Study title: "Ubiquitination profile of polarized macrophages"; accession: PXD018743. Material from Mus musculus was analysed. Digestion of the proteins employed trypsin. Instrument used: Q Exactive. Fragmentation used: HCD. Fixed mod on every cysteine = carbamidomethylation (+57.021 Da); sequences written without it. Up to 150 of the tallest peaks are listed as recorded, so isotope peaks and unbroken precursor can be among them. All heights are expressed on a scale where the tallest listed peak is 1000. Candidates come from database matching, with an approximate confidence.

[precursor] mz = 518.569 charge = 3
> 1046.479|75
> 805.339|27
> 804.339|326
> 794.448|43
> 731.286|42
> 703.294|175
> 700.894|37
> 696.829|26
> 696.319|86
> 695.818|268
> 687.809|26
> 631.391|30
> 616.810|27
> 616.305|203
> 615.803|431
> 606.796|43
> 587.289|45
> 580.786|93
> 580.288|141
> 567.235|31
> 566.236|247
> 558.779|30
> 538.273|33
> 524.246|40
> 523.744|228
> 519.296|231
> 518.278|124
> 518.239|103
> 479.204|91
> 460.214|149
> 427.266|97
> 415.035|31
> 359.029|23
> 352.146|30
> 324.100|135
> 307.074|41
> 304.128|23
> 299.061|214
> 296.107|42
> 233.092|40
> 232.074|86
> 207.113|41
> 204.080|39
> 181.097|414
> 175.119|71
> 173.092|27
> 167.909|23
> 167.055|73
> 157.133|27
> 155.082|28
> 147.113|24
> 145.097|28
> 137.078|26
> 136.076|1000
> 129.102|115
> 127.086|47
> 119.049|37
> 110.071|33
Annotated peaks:
175.12 y1 +R
479.20 y4 +GSC
566.24 y5 +S
703.29 y6 +H
352.15 y6^2+
804.34 y7 +T
1046.48 y8 +K[GG]
523.74 y8^2+
580.29 y9^2+ +L
615.80 y10^2+ +A
695.82 y11^2+ +C
324.10 b2 +YC
606.80 y10-18^2+
296.11 a2
204.08 int CA-28
232.07 int CA
427.27 int ALK[GG]
110.07 imm. H
136.08 imm. Y
137.08 imm. Y isotope
524.25 y8^2+ isotope
567.24 y5 isotope
580.79 y9^2+ isotope
616.31 y10^2+ isotope
616.81 y10^2+ 2nd isotope
696.32 y11^2+ isotope
805.34 y7 isotope
What it could be:
1) YCALK[GG]THSGSCR: 0.99
Formula: C62H100N22O21S2; Theoretical neutral mass: 1552.6875 Da; Matched intensity: 65%; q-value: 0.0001; Precursor neutral mass: 1552.685 Da; Residues whose order the peaks leave open: G9-C11